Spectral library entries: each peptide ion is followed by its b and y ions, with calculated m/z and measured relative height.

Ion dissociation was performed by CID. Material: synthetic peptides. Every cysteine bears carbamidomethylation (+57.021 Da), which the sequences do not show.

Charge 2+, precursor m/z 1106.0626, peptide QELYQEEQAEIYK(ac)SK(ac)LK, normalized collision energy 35
371.193 6 b3
430.302 7 y3
517.334 41 y4
534.256 7 b4
646.366 4 y10(2+)
662.314 4 b5
687.440 39 y5
775.409 13 y12(2+)
791.357 7 b6
839.438 9 y13(2+)
847.899 3 b13(2+)
850.503 100 y6
920.400 13 b7
920.970 9 y14(2+)
963.587 41 y7
976.468 2 b15(2+)
977.512 13 y15(2+)
1033.010 6 b16(2+)
1042.033 8 y16(2+)
1048.458 12 b8
1092.630 45 y8
1119.495 5 b9
1163.667 47 y9
1248.538 14 b10
1291.726 29 y10
1361.622 23 b11
1420.768 37 y11
1524.685 10 b12
1549.811 31 y12
1677.869 21 y13
1694.791 10 b13
1781.823 3 b14
1840.933 8 y14
1951.928 1 b15
1954.017 2 y15

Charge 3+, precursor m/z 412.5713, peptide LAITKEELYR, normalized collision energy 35
185.128 13 b2
419.227 2 y6(2+)
469.751 19 y7(2+)
526.293 100 y8(2+)
561.811 18 y9(2+)

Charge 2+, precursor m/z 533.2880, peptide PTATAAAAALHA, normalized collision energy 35
199.108 15 b2
227.114 18 y2
270.145 11 b3
340.198 8 y3
371.193 15 b4
411.235 28 y4
434.238 3 y10(2+)
442.230 21 b5
482.272 42 y5
484.762 8 y11(2+)
488.764 100 b11(2+)
513.267 24 b6
553.309 45 y6
584.304 13 b7
624.346 87 y7
655.341 14 b8
695.383 55 y8
726.378 14 b9
796.431 44 y9
839.462 19 b10
867.468 73 y10
968.516 16 y11

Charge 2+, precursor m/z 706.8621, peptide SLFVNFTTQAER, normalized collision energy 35
201.123 1 b2
304.162 9 y2
348.192 28 b3
375.199 17 y3
426.714 3 y7(2+)
447.260 27 b4
483.736 1 y8(2+)
503.257 10 y4
533.270 20 y9(2+)
561.303 22 b5
604.305 21 y5
606.804 89 y10(2+)
663.346 13 y11(2+)
809.419 10 b7
852.421 100 y7
910.467 5 b8
966.464 74 y8
1038.526 7 b9
1065.532 28 y9
1109.563 4 b10
1212.601 6 y10
1238.605 6 b11

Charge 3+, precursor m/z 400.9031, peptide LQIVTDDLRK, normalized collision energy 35
208.653 3 y3(2+)
242.150 15 b2
266.166 5 y4(2+)
355.234 2 b3
374.203 2 y6(2+)
416.298 1 y3
423.738 12 y7(2+)
480.280 100 y8(2+)
544.309 15 y9(2+)
747.400 2 y6

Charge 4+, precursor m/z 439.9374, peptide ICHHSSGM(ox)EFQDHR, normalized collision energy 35
156.593 6 y2(2+)
175.119 5 y1
214.106 2 y3(2+)
260.447 3 b7(3+)
274.122 12 b2
278.135 2 y4(2+)
312.178 25 y2
318.140 6 b5(2+)
351.670 18 y5(2+)
352.473 8 b9(3+)
361.656 2 b6(2+)
390.166 3 b7(2+)
401.495 5 b10(3+)
403.837 5 y10(3+)
411.181 8 b3
416.191 2 y6(2+)
427.205 32 y3
444.182 2 b11(3+)
449.523 9 y11(3+)
463.684 12 b8(2+)
489.709 37 y7(2+)
495.209 66 y12(3+)
518.219 8 y8(2+)
528.205 77 b9(2+)
548.553 100 y13(3+)
555.263 31 y4
561.735 12 y9(2+)
601.740 11 b10(2+)
605.251 17 y10(2+)
665.769 3 b11(2+)
673.781 9 y11(2+)
702.332 3 y5
723.282 6 b12(2+)

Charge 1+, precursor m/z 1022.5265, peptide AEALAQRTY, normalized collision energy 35
385.208 1 b4
439.230 2 y3
456.245 3 b5
567.289 3 y4
584.304 3 b6
638.326 3 y5
740.405 20 b7
751.410 2 y6
822.447 100 y7
841.453 9 b8

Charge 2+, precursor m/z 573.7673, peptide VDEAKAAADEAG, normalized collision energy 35
215.103 9 b2
276.119 3 y3
344.145 6 b3
391.146 14 y4
415.182 11 b4
436.211 10 b9(2+)
462.183 21 y5
466.720 3 y10(2+)
500.733 73 b10(2+)
524.233 2 y11(2+)
533.220 6 y6
536.251 100 b11(2+)
543.277 12 b5
604.257 8 y7
614.314 12 b6
685.352 47 b7
732.352 11 y8
756.389 41 b8
803.389 12 y9
871.416 17 b9
932.432 14 y10
1000.458 41 b10
1047.459 2 y11

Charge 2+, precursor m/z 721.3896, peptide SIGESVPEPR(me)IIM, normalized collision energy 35
387.187 2 b4
573.288 19 b6
590.322 1 b11(2+)
621.332 3 y11(2+)
643.396 9 y5
646.864 5 b12(2+)
799.383 3 b8
869.491 100 y7
968.560 4 y8
1055.592 5 y9
1179.637 1 b11
1241.656 1 y11

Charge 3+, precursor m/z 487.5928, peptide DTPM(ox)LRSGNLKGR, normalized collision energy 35
217.082 9 b2
360.235 5 y3
444.262 7 y8(2+)
473.319 5 y4
500.804 9 y9(2+)
574.254 11 b5
615.319 5 b11(2+)
622.848 100 y11(2+)

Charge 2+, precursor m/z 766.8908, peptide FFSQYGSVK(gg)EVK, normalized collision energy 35
246.181 5 y2
295.144 14 b2
375.224 8 y3
382.176 6 b3
430.745 1 y7(2+)
510.235 7 b4
512.277 7 y8(2+)
576.306 7 y9(2+)
617.362 31 y4
619.822 71 y10(2+)
644.304 3 b10(2+)
673.298 23 b5
693.357 8 y11(2+)
693.838 6 b11(2+)
716.430 18 y5
730.320 10 b6
803.462 21 y6
817.352 3 b7
860.484 100 y7
916.420 9 b8
1023.547 68 y8
1151.605 10 y9
1158.558 12 b9
1238.638 27 y10
1287.600 9 b10
1385.706 1 y11
1386.669 17 b11

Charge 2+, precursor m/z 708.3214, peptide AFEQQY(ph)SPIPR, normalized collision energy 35
219.113 5 b2
272.172 78 y2
348.155 9 b3
385.256 3 y3
470.718 3 y7(2+)
476.214 14 b4
482.309 40 y4
534.747 20 y8(2+)
569.341 81 y5
599.269 21 y9(2+)
604.273 29 b5
672.803 7 y10(2+)
812.370 90 y6
847.302 46 b6
934.334 17 b7
940.429 33 y7
1031.387 2 b8
1068.487 4 y8
1144.471 100 b9
1197.530 2 y9
1241.524 4 b10

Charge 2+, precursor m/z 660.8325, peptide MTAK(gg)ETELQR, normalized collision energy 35
233.095 3 b2
303.178 20 y2
304.133 3 b3
416.262 39 y3
509.747 30 b8(2+)
544.788 100 y8(2+)
545.304 51 y4
546.270 46 b4
573.777 1 b9(2+)
595.312 34 y9(2+)
646.352 56 y5
675.313 19 b5
775.394 99 y6
776.361 40 b6
905.403 19 b7
1017.532 24 y7
1018.487 25 b8
1088.569 18 y8
1146.546 25 b9
1189.617 3 y9